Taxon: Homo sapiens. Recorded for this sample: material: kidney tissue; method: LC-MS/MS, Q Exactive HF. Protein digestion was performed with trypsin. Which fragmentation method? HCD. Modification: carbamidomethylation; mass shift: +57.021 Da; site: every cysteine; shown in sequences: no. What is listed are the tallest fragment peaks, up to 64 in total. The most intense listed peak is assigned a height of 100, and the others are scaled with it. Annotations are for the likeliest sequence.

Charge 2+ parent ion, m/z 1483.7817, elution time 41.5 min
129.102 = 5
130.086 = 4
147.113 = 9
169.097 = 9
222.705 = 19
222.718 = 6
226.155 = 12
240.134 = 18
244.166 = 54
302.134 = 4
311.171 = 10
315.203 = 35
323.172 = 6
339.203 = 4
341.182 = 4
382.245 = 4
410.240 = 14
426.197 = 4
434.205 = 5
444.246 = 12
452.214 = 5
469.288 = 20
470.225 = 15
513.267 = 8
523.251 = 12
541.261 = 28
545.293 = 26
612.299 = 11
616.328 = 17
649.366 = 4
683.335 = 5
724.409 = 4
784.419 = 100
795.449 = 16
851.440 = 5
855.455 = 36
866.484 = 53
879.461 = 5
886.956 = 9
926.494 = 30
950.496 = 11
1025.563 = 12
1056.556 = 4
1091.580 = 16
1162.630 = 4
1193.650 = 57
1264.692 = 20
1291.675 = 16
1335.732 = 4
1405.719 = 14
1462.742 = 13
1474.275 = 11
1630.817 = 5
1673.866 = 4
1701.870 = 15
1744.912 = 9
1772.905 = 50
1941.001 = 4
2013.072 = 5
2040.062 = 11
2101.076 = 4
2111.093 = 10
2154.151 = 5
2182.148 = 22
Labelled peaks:
147.113	y1 +K
244.166	y2 +P
315.203	y3 +A
444.246	y4 +E
545.293	y5 +T
616.328	y6 +A
784.419	y8 +PA
855.455	y9 +A
926.494	y10 +A
1025.563	y11 +V
1193.650	y13 +PA
1264.692	y14 +A
1335.732	y15 +A
469.288	b4
724.409	b7 +PSA
795.449	b8 +A
866.484	b9 +A
1162.630	b12 +PQA
1291.675	b13 +E
1405.719	b14 +N
1462.742	b15 +G
1630.817	b17 +PA
1701.870	b18 +A
851.440	b18++
1772.905	b19 +A
886.956	b19++
1941.001	b21 +PA
2040.062	b22 +V
2111.093	b23 +A
2182.148	b24 +A
129.102	y1-H2O
130.086	y1-NH3
226.155	y2-H2O
1673.866	a18
1744.912	a19
2154.151	a24
1474.275	precursor-H2O++
169.097	int AP
240.134	int AAP
302.134	int ATE
311.171	int AAAP
339.203	int APAV
341.182	int PAAT
410.240	int PAVAA
426.197	int PQAE
470.225	int PAATE
541.261	int PAATEA
Candidate: ALQRPSAAAPQAENGPAAAPAVAAPAATEAPK selected as M+1
Match probability: 0.90
Elemental formula: C128H209N39O42
Theoretical neutral mass: 2964.5417 Da
Bonds covered: 21 of 31
Protein: Spliceosome associated factor 3, U4/U6 recycling protein (SART3, Q15020)
Protein's organism: Homo sapiens